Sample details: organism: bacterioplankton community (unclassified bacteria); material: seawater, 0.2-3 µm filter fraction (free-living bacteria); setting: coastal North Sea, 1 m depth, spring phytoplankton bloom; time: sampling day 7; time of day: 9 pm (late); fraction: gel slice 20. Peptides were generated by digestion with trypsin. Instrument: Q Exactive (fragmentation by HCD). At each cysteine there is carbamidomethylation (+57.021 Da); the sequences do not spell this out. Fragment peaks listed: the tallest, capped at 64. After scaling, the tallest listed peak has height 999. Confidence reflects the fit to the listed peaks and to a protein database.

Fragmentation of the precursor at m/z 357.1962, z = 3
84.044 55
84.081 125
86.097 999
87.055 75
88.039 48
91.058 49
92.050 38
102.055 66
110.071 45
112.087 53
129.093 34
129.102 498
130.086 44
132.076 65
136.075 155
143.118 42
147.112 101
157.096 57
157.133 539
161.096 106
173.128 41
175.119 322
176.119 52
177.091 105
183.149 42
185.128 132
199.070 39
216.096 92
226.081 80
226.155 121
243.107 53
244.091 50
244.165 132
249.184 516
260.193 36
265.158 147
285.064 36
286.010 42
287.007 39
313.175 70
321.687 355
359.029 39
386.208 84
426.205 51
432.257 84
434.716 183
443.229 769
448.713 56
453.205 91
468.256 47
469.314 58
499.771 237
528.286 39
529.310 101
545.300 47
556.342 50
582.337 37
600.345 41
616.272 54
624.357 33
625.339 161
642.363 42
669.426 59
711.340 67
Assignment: ALNEPVRDR
Certainty: very high
Runners-up: none found
Chemical formula: C44H76N16O15 | Calculated mass: 1068.5676 Da | Precursor error: -0.8 ppm | Matched intensity: 56% | Backbone bonds with an ion: 5 of 8 | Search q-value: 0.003 | Stretches of unproven order: P5-D8
Annotation:
- 84.044: imm E-H2O
- 86.097: imm L/I
- 87.055: imm N
- 88.039: imm D
- 102.055: imm E
- 112.087: imm R-NH3
- 157.133: a2
- 175.119: y1
- 185.128: b2
- 216.096: NE-CO internal
- 226.081: NE-H2O internal
- 244.091: NE internal
- 313.175: y5-NH3++
- 321.687: y5++
- 386.208: y6++
- 434.716: y7-NH3++
- 443.229: y7++
- 468.256: PVRD internal
- 499.771: y8++
- 528.286: y4-NH3
- 624.357: y5-H2O
- 625.339: y5-NH3
- 642.363: y5